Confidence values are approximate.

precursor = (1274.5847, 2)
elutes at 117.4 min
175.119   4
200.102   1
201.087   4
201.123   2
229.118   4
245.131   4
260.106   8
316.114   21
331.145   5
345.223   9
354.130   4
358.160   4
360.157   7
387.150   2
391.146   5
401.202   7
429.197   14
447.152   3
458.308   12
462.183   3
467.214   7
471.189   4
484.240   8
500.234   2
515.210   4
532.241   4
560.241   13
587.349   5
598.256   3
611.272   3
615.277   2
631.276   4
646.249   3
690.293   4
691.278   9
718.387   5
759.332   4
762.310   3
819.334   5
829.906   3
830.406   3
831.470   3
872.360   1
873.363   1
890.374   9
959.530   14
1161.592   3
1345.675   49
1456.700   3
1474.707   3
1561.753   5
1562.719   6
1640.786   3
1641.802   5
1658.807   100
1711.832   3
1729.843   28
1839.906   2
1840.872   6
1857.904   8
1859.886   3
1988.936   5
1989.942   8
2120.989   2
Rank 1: AEDLMMQAPSEPSSDQLMELGLR
ID confidence: confident, 99%
Elemental formula: C105H174N28O39S3; Calculated mass: 2547.1655 Da; Bond coverage: 18 of 22; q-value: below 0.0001; Species: Ruegeria pomeroyi
Matched peaks:
* 175.12 = y1
* 200.10 = internal-QA
* 201.09 = b2
* 201.12 = internal-DL-CO
* 229.12 = internal-DL
* 245.13 = internal-LM
* 260.11 = internal-MQ
* 316.11 = b3
* 331.15 = internal-MQA
* 345.22 = y3
* 358.16 = internal-EDL
* 360.16 = internal-DLM
* 387.15 = internal-PSSD
* 391.15 = internal-MMQ
* 401.20 = a4
* 429.20 = b4
* 458.31 = y4
* 462.18 = internal-MMQA
* 515.21 = internal-PSSDQ
* 532.24 = a5
* 560.24 = b5
* 587.35 = y5
* 691.28 = b6
* 718.39 = y6
* 819.33 = b7
* 829.91 = y15(2+)
* 830.41 = y15(2+) iso1
* 831.47 = y7
* 872.36 = b8-H2O
* 873.36 = b8-H2O iso1
* 890.37 = b8
* 959.53 = y8
* 1161.59 = y10
* 1345.68 = y12
* 1456.70 = y13-H2O
* 1474.71 = y13
* 1561.75 = y14
* 1640.79 = y15-H2O
* 1641.80 = y15-H2O iso1
* 1658.81 = y15
* 1711.83 = y16-H2O
* 1729.84 = y16
* 1840.87 = y17-NH3
* 1857.90 = y17
* 1988.94 = y18
* 1989.94 = y18 iso1

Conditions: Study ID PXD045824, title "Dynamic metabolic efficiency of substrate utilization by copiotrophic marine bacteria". The study covers Alteromonas macleodii and Ruegeria pomeroyi DSS-3. Experimental condition: strain: DSS-3; material: cells; medium: acetate. Digest: trypsin. Spectra were acquired on Orbitrap Fusion.